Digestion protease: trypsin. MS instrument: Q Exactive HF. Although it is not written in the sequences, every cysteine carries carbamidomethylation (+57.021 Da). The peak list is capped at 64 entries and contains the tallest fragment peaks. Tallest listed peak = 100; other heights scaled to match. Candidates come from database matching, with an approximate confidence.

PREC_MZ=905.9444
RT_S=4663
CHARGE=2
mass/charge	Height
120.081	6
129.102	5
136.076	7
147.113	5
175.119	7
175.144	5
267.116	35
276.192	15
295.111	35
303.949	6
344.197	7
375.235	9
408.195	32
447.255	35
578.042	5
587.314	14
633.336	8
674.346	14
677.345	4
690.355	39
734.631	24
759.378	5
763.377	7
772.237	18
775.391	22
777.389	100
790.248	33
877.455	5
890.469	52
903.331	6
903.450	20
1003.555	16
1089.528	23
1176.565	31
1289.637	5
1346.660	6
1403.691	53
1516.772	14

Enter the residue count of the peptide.
A total of 16 residues.

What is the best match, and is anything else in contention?
M(ox)FIGGLSWQTSPDSLR
Confidence: 99%

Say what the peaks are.
120.081 -> immonium F, 175.119 -> y1, 267.116 -> a2, 295.111 -> b2, 344.197 -> b3-CH4SO, 375.235 -> y3, 408.195 -> b3, 587.314 -> y5, 674.346 -> y6, 775.391 -> y7, 903.450 -> y8, 1089.528 -> y9, 1176.565 -> y10, 1289.637 -> y11, 1346.660 -> y12, 1403.691 -> y13, 1516.772 -> y14

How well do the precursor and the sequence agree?
A theoretical m/z of 905.9433 puts the error at +1.3 ppm.